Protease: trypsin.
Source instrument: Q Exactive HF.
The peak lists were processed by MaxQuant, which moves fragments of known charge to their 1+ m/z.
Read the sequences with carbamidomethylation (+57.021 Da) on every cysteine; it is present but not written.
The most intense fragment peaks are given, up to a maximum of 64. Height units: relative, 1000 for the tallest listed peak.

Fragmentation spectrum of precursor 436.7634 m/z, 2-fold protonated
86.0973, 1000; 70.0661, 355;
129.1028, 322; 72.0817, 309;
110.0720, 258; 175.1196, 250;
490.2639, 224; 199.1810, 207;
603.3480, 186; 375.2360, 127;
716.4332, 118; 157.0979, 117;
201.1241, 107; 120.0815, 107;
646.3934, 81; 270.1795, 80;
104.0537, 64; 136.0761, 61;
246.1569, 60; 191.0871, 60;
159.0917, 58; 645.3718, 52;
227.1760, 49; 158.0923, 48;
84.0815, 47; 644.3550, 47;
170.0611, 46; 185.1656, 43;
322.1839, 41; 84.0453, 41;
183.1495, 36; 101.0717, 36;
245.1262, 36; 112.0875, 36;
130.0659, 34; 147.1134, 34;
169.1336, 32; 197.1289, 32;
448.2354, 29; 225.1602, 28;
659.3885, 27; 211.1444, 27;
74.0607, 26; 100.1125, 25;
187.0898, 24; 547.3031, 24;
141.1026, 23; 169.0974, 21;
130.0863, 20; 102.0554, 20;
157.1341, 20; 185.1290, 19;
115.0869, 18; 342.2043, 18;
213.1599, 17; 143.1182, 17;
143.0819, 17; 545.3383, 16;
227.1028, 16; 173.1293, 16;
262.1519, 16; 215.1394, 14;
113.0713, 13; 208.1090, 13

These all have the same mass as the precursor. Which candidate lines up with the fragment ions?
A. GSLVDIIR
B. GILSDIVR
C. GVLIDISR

C, peptide GVLIDISR.

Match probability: 99%
Assigned peaks: 72.0817 = immonium V | 86.0973 = immonium L/I | 112.0875 = immonium R-NH3 | 129.1028 = a(2) | 157.0979 = b(2) | 158.0923 = y(1)-NH3 | 173.1293 = int(IS-CO) | 175.1196 = y(1) | 185.1656 = int(VL-CO) | 199.1810 = int(LI-CO) | 201.1241 = int(IS) | 213.1599 = int(VL) | 227.1760 = int(LI) | 245.1262 = y(2)-NH3 | 262.1519 = y(2) | 270.1795 = b(3) | 342.2043 = int(LID) | 375.2360 = y(3) | 490.2639 = y(4) | 603.3480 = y(5) | 716.4332 = y(6)